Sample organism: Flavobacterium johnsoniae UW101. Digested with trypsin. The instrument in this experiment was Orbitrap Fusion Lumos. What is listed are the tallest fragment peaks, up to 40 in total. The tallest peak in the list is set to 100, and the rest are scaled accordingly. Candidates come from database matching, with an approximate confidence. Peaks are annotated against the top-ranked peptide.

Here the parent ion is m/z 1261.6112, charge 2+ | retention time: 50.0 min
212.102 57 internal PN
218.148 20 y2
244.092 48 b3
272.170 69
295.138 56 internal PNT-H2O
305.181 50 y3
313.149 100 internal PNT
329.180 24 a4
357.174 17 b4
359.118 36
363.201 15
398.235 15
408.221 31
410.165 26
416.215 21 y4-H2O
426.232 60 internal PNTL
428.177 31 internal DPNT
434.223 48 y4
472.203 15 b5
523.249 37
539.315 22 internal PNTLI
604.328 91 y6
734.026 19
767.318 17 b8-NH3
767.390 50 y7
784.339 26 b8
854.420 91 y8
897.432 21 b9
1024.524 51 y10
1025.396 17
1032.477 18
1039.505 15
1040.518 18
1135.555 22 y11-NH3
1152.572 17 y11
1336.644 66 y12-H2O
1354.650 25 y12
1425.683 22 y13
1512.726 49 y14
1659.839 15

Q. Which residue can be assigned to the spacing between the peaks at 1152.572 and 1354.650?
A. The residue mass of tryptophan (W) with oxidation is 202.074, which matches the gap of 202.078.

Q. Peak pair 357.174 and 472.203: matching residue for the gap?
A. With a residue mass of 115.027, aspartate (D) matches the gap of 115.029.

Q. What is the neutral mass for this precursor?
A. First m/z − 1.00728, then × 2: 2521.208 Da.

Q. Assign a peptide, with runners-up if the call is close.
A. GGEIDPNTLISAW[Oxidation]QGISYGIESAK, probability 90%